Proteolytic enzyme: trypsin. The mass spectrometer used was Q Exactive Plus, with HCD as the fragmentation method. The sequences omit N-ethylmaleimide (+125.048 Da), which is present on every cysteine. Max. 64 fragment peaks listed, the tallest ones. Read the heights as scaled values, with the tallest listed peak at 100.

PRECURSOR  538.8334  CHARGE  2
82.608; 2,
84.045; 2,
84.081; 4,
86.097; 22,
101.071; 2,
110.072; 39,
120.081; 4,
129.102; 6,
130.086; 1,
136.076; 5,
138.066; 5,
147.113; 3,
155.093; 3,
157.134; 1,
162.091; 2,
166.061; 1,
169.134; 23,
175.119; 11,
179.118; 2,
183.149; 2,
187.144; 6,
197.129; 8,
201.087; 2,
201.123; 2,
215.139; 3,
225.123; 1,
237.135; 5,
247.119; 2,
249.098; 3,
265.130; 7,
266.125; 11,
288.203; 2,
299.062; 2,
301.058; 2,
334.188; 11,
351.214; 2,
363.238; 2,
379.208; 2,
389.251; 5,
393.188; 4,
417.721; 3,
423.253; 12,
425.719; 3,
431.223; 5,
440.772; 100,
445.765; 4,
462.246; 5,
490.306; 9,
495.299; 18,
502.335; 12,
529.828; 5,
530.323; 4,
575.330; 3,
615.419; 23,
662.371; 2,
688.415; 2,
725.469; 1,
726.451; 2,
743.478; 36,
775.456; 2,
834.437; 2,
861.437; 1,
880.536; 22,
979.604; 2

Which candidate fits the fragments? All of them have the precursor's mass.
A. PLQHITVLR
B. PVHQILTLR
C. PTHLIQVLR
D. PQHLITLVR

The answer is B.

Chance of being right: 0.99
Labelled peaks: y1 at 175.12; y2 at 288.20; y3 at 389.25; y4 at 502.34; y5 at 615.42; y6 at 743.48; y7 at 880.54; y7++ at 440.77; y8 at 979.60; y8++ at 490.31; b2 at 197.13; b3 at 334.19; b4 at 462.25; b5 at 575.33; b6 at 688.42; y6-H2O at 725.47; y6-NH3 at 726.45; y6-H2O++ at 363.24; b2-H2O at 179.12; a2 at 169.13; precursor-H2O++ at 529.83; precursor-NH3++ at 530.32; internal-LT-CO at 187.14; internal-LT at 215.14; internal-VH at 237.14; internal-HQ at 266.13; internal-HQI at 379.21; immonium Q-NH3 at 84.05; immonium L/I at 86.10; immonium Q at 101.07; immonium H at 110.07